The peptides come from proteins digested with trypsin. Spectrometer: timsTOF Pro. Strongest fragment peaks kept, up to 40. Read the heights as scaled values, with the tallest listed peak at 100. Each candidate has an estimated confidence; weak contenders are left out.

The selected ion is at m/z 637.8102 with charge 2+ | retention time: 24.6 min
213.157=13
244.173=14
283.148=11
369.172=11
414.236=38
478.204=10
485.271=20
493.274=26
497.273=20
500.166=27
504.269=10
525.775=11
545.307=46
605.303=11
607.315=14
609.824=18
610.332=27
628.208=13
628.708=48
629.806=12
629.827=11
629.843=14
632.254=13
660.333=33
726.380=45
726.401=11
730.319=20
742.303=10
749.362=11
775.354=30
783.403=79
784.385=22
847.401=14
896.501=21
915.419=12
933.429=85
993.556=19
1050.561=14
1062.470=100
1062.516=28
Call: VLESADDIQER
Probability: 99%
Alternative assignments: none
Monoisotopic mass: 1273.6150 Da; Bond coverage: 5 of 10; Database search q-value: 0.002; Stretches of unproven order: V1-L2, S4-A5, I8-R11
Annotation:
213.157 b2
545.307 y4
660.333 y5
730.319 b7
775.354 y6
915.419 y8-H2O
933.429 y8
1062.470 y9